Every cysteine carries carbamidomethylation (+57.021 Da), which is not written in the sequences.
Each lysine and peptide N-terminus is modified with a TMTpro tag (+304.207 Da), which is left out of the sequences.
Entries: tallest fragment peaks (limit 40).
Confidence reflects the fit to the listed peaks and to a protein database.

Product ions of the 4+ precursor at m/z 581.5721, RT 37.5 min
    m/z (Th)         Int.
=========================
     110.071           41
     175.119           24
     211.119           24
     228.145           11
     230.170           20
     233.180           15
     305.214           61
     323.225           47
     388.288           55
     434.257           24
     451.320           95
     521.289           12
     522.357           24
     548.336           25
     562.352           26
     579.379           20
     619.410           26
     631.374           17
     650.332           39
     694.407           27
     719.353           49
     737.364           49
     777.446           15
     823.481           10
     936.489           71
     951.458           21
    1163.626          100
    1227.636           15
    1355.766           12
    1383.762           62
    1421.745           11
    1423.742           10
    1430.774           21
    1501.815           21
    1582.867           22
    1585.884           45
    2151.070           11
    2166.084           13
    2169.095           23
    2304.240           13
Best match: ESESVDKVM(+15.99)DQK, probability 0.99
Modified residues: oxidation on M9 | Calculated mass: 2322.2559 Da | Share of listed intensity explained: 44% | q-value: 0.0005 | Residues the ladder does not order: V5-D6, V8-M9
Assignments: y1 +K 451.320; y2 +Q 579.379; y3 +D 694.407; b1 +E 434.257; b2 +S 521.289; b3 +E 650.332; b4 +S 737.364; b6 +VD 951.458; b7 +K 1383.762; y2-NH3 562.352; y4-CH4SO 777.446; b4-H2O 719.353; a7 1355.766; DK internal 548.336; cleaved tag 305.214

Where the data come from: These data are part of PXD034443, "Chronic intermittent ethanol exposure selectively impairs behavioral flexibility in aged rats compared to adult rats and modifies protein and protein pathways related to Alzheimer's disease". The sample was sourced from Rattus norvegicus. The sample: material: hippocampus; time: aged (70 weeks old at start); tmt mix: ethanol gavage and water gavage rats; fraction: 17. Proteins were digested with trypsin. Mass spectrometer: Q Exactive HF.